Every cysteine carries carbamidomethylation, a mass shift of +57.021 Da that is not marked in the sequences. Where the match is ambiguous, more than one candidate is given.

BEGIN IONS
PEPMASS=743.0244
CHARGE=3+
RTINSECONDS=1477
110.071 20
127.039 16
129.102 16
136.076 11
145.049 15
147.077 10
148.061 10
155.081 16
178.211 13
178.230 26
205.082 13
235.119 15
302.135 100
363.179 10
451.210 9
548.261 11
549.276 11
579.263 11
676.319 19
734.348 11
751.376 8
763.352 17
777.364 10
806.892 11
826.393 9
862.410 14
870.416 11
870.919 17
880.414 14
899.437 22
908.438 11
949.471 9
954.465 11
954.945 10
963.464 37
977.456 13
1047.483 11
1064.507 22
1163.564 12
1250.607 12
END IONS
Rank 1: VSPHQGQQTTVSPHQGQQPGE
Confidence: 99%
Other contenders: none found
Molecular formula: C92H143N31O34; Matched intensity: 64%; Bond coverage: 12 of 20; Residues the ladder does not order: V1-Q5, G6-Q7, P13-Q15, G16-Q17
Peak annotations:
* 148.061 = y1
* 205.082 = y2
* 302.135 = y3
* 977.456 = y9
* 549.276 = b5
* 734.348 = b7
* 862.410 = b8
* 963.464 = b9
* 1064.507 = b10
* 1163.564 = b11
* 1250.607 = b12
* 806.892 = b15++
* 899.437 = b17++
* 1047.483 = b10-NH3
* 826.393 = b16-H2O++
* 954.465 = b18-H2O++
* 954.945 = b18-NH3++
* 155.081 = internal-PG
* 235.119 = internal-PH
* 363.179 = internal-PHQ
* 676.319 = internal-PHQGQQ
* 110.071 = immonium H

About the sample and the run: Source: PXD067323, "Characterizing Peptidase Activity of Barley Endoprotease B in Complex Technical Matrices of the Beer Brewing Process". The study covers Hordeum vulgare subsp. vulgare and Komagataella phaffii. The study characterises the cleavage specificity of recombinant barley endoprotease B, secreted by Komagataella phaffii, in four brewing matrices (raw barley, malt, wort and beer). Matrix extracts were incubated in triplicate with the enzyme or with water as a reference. Released peptides were analysed by peptidomics to derive cleavage motifs and gluten peptide hydrolysis. A protease was not used on the sample before the peptides were measured. The mass spectrometer used was Orbitrap Fusion Lumos, with HCD as the fragmentation method.